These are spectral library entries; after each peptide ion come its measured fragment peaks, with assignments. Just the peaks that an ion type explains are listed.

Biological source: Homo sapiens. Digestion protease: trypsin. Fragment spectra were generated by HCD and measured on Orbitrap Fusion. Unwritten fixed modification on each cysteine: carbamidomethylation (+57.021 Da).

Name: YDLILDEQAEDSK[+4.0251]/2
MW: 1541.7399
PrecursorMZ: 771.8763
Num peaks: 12
136.075 54 Y immonium
199.180 29 int LI-CO
227.175 14 int LI
251.103 16 a2
279.099 68 b2
353.196 19 y3
392.180 60 b3
553.277 15 y5
810.374 21 y7
925.402 42 y8
1038.495 100 y9
1151.563 41 y10
Assignment confidence: firm, 99%

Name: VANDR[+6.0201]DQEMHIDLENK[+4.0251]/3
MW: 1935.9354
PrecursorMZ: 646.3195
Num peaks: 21
133.127 38 y1-H2O
134.111 11 y1-NH3
143.118 10 a2
151.138 19 y1
265.181 40 y2
436.739 22 y7++
507.306 13 y4
592.758 15 b10-H2O++
601.763 55 b10++
622.333 23 y5
677.327 31 b6
715.824 100 b12++
735.418 22 y6
772.362 29 b13++
836.890 32 b14++
872.481 23 y7
883.923 18 y14++
919.441 34 y15++
934.435 58 b8
1037.477 17 a9
1065.483 84 b9
Assignment confidence: firm, 99%

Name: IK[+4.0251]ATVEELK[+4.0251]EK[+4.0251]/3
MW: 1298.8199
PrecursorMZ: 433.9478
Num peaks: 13
132.081 10 y2-NH3++
133.127 100 y1-H2O
134.112 10 y1-NH3
246.212 8 b2
262.172 11 y2-H2O
280.179 11 y2
412.304 15 y3
492.300 10 y8++
519.308 11 y9-NH3++
525.385 12 y4
593.880 10 y10++
654.428 22 y5
783.461 38 y6
Assignment confidence: firm, 99%

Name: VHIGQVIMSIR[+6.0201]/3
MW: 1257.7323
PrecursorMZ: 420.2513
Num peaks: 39
164.113 3 y1-NH3
173.129 11 int SI-CO
181.139 16 y1
183.112 1 int SI-H2O
186.088 1 int GQ
191.084 2 int MS-CO
201.124 6 int SI
209.139 2 a2
213.159 1 int VI
219.079 2 int MS
223.155 2 int HI-CO
237.135 30 b2
251.150 4 int HI
259.638 1 b5-NH3++
268.154 2 b5++
277.197 6 y2-NH3
294.225 3 y2
299.172 5 int IGQ
314.153 4 int IMS-H2O
332.164 2 int IMS
332.206 1 b3-H2O
350.218 17 b3
364.229 5 y3-NH3
381.255 27 y3
398.239 3 int IGQV
407.240 6 b4
436.230 5 int HIGQ
494.285 5 y4-H2O
495.268 5 y4-NH3
507.304 9 a5
512.296 100 y4
518.273 2 b5-NH3
535.299 44 b5
606.374 11 a6
617.341 3 b6-NH3
625.380 27 y5
634.368 26 b6
724.447 3 y6
747.454 2 b7
Assignment confidence: firm, 99%

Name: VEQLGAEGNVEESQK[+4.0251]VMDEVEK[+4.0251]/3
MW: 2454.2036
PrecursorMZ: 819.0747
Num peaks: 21
133.128 7 y1-H2O
151.139 7 y1
201.124 37 a2
229.119 29 b2
242.150 15 int LGA
280.181 15 y2
357.176 67 b3
470.264 11 b4
508.295 12 y4
665.344 10 y11++
754.364 32 y6
853.429 25 y7
864.938 34 y15++
920.952 22 y16-NH3++
929.456 26 y16++
964.983 17 y17++
993.478 69 y18++
993.983 100 y18++ isotope
1050.026 29 y19++
1105.536 15 y20-NH3++
1329.693 18 y11
Assignment confidence: firm, 99%